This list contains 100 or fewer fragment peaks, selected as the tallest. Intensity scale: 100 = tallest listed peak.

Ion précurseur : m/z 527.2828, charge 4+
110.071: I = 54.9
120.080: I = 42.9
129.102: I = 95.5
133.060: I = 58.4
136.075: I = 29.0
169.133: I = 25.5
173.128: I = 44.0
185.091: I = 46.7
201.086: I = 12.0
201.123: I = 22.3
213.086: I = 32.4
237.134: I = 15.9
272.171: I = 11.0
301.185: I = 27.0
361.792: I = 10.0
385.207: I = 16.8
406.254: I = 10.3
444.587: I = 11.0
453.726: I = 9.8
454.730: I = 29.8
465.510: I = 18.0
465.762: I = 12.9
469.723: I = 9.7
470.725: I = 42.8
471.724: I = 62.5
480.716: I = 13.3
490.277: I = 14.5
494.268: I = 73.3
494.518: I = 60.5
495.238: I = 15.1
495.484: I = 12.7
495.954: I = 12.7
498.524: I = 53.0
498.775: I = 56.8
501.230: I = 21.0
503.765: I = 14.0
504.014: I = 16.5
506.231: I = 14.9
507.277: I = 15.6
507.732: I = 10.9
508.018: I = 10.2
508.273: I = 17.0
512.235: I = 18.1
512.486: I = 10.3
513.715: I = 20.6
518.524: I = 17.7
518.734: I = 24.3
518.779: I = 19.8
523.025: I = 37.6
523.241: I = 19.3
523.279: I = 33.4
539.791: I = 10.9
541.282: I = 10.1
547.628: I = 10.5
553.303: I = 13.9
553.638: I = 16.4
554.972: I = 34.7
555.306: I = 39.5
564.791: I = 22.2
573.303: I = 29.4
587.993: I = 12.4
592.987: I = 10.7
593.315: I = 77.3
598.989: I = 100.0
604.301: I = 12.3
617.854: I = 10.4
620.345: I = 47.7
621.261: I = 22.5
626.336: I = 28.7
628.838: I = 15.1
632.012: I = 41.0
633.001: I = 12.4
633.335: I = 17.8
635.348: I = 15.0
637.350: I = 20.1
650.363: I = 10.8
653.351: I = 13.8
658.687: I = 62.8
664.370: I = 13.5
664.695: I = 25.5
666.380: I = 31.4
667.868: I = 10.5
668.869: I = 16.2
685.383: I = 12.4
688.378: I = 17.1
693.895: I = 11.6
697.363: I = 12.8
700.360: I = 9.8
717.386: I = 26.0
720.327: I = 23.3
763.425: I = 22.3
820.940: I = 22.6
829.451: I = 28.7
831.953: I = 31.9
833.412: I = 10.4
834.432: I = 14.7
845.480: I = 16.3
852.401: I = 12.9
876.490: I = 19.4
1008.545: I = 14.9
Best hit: DPVHGDVIKHYKIRSLDN (99%)
Modifications: none
Monoisotopic mass: 2105.1018 Da
Precursor error: +0.1 ppm
Bonds covered: 16 of 17
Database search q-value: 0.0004
From protein: Tyrosine-protein kinase Lyn (LYN, P07948)
Location: 173-190
Species: Homo sapiens
Observed mass: 2105.102 Da
Order not shown by the fragments: S15-L16
Ion assignments:
y1 133.060
y5 604.301
y6 717.386
y7 845.480
y8 1008.545
y9++ 573.303
y10++ 637.350
y11++ 693.895
y12+++ 495.954
y14++ 829.451
y14+++ 553.303
y15+++ 598.989
y16+++ 632.012
y17++++ 498.524
b2 213.086
b5 506.231
b6 621.261
b7 720.327
b8 833.412
b14+++ 553.638
b16+++ 620.345
b17+++ 658.687
y6-NH3 700.360
y9-NH3++ 564.791
y10-NH3++ 628.838
y11-NH3++ 685.383
a2 185.091
prec-NH3++++ 523.025
int(GDVI) 385.207
H immonium 110.071
Y immonium 136.075
y17++++ 13C 498.775
prec-NH3++++ 13C 523.279

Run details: Taxonomy: Homo sapiens. Conditions of this sample: material: tumor tissue; clinical group: clear cell renal cell carcinoma; extract: HLA class II peptides (Tü39 and L243 immunoprecipitation). The peptides were measured without protease digestion. How were the spectra acquired? On LTQ Orbitrap, using HCD.